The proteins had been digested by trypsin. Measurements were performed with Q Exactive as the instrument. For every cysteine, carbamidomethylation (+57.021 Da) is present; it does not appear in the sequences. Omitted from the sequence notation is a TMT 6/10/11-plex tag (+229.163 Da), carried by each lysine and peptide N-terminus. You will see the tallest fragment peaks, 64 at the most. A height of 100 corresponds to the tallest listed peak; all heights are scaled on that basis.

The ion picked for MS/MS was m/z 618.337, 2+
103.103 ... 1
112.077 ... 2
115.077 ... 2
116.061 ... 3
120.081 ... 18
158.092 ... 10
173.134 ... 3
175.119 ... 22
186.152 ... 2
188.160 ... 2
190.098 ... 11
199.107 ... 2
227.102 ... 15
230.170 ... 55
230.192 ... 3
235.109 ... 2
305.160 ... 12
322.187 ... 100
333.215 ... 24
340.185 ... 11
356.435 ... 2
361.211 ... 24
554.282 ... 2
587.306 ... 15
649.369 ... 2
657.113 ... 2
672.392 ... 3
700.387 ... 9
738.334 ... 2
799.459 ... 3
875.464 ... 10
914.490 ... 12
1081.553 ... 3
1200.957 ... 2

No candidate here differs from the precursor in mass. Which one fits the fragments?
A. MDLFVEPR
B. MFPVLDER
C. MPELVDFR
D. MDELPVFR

C = MPELVDFR. b and y ions matched in the spectrum: 3 for A, 3 for B, 9 for C and 5 for D.

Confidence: 0.99
Peak annotations: imm(F) (120.081) | y1-NH3 (158.092) | y1 (175.119) | internal-PE-CO (199.107) | internal-PE (227.102) | intact tag (230.170) | y2-NH3 (305.160) | y2 (322.187) | a1 (333.215) | internal-PEL (340.185) | b1 (361.211) | internal-PELVD (554.282) | b3 (587.306) | y5 (649.369) | a4 (672.392) | b4 (700.387) | b5 (799.459) | y7 (875.464) | b6 (914.490)